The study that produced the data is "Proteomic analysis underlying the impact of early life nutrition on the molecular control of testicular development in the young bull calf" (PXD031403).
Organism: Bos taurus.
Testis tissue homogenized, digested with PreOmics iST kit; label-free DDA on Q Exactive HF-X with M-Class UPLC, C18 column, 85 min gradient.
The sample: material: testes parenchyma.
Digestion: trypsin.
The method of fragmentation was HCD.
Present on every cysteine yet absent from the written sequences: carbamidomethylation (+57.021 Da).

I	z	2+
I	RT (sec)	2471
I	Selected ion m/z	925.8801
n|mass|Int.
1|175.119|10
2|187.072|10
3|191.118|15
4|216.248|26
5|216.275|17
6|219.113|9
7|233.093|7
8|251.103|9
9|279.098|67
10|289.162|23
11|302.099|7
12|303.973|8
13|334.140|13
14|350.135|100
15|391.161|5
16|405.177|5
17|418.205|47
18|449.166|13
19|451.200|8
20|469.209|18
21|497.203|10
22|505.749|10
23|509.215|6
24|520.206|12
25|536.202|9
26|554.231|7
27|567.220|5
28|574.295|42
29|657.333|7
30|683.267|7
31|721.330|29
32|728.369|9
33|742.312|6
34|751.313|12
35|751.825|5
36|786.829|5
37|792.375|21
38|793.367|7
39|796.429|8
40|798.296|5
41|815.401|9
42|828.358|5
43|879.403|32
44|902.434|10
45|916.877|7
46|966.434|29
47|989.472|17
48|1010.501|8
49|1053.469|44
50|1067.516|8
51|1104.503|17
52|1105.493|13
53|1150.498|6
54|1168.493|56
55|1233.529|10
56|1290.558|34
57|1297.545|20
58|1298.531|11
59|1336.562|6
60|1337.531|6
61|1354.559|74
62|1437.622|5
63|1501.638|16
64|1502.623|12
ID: YDAFGEDSSSAM(+15.99)GVENR 99%
Molecular formula: C75H111N21O32S | Monoisotopic mass: 1849.7425 Da | Error: +1.7 ppm | Intensity explained: 81% | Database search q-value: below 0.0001 | From protein: Nucleolar protein 58 (NOP58, A0AAA9S0J8) | Taxon: Bos taurus | Precursor neutral mass: 1849.746 Da | Residues the ladder does not order: Y1-D2, G13-V14
Identified fragments: {"y1 +R": 175.119, "y2 +N": 289.162, "y3 +E": 418.205, "y5 +GV": 574.295, "y6 +M(+15.99)": 721.330, "y7 +A": 792.375, "y8 +S": 879.403, "y9 +S": 966.434, "y10 +S": 1053.469, "y11 +D": 1168.493, "y12 +E": 1297.545, "y13 +G": 1354.559, "y14 +F": 1501.638, "y14++": 751.313, "y15++ +A": 786.829, "b2 +YD": 279.098, "b3 +A": 350.135, "b4 +F": 497.203, "b5 +G": 554.231, "b6 +E": 683.267, "b7 +D": 798.296, "y6-CH4SO": 657.333, "y7-CH4SO": 728.369, "y8-CH4SO": 815.401, "y9-CH4SO": 902.434, "y10-CH4SO": 989.472, "y12-CH4SO": 1233.529, "y13-CH4SO": 1290.558, "y13-H2O": 1336.562, "y13-NH3": 1337.531, "y14-CH4SO": 1437.622, "y14-H2O++": 742.312, "a2": 251.103, "a4": 469.209, "p-H2O++": 916.877, "internal-DA": 187.072, "internal-AF-CO": 191.118, "internal-AF": 219.113, "internal-GED": 302.099, "internal-DAF": 334.140, "internal-DAFG": 391.161, "internal-AFGE": 405.177, "internal-FGED": 449.166}